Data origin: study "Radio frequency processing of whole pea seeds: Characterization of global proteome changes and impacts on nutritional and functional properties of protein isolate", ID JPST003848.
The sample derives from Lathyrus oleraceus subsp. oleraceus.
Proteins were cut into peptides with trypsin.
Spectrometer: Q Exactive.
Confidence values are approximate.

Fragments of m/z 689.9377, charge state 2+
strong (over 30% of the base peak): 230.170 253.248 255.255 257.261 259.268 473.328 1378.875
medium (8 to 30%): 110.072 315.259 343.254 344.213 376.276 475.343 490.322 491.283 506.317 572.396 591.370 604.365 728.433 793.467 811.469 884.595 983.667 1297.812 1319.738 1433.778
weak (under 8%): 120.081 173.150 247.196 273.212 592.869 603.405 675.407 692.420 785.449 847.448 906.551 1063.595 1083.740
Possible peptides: {"(tmt)-IYSVTLPK(tmt)": "almost certain"}
Mods: a TMT 6/10/11-plex tag on the N-terminus and a TMT 6/10/11-plex tag on K8 | Elemental formula: C60[13C]8H113N11[15N]2O16 | Calculated mass: 1377.8637 Da | Error: -2.1 ppm | Share of listed intensity explained: 33% | Cleavages seen: 6 of 7 | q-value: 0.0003 | Taxon: Pisum sativum
Peak labels: cleaved tag at 230.170, a(1) at 315.259, b(1) at 343.254, y(1) at 376.276, y(2) at 473.328, b(2) at 506.317, b(4) at 692.420, b(5) at 793.467, b(6) at 906.551, precursor at 1378.875